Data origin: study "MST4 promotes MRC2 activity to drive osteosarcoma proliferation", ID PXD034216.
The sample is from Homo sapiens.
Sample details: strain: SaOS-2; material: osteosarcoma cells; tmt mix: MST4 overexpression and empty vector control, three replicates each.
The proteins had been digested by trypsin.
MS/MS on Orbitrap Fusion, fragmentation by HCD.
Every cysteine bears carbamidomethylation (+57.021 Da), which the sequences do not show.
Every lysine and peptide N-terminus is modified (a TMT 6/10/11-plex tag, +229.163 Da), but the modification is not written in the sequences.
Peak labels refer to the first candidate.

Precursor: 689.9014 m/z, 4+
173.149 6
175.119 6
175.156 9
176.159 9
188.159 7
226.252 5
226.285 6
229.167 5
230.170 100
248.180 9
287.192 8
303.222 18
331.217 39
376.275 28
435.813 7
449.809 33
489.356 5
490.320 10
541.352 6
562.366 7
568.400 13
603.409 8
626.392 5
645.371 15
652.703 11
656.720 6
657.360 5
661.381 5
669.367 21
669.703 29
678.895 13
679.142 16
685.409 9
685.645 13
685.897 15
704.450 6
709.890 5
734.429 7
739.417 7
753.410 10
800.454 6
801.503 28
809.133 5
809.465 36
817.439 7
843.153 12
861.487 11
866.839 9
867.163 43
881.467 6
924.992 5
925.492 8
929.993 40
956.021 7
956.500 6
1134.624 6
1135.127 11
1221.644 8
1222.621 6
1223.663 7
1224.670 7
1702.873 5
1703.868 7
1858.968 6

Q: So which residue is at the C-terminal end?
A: Lysine, written K.

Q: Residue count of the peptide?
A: It has 19 residues.

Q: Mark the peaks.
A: 230.17 = tag ion | 929.99 = y15++ | 331.22 = b1 | 809.47 = y18+++ | 449.81 = b4++ | 801.50 = y5 | 376.28 = y1 | 303.22 = a1 | 685.90 = precursor-NH3++++ iso1 | 645.37 = y10++ | 568.40 = int(PIK) | 685.65 = precursor-NH3++++ | 652.70 = b14+++ | 490.32 = y2 | 753.41 = y12++ | 817.44 = y13++ | 739.42 = y16+++ | 562.37 = b6++ | 734.43 = b9++ | 704.45 = y4 | 881.47 = y14++ | 541.35 = b3 | 1858.97 = y15 | 626.39 = b7++ | 709.89 = y11++

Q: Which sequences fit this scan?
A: TPIKPQQSESSASRPTLNK
Probability: 99%
Runners-up: none

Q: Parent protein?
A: HEAT repeat-containing protein 6 (HEATR6, Q6AI08), residues 297 to 315.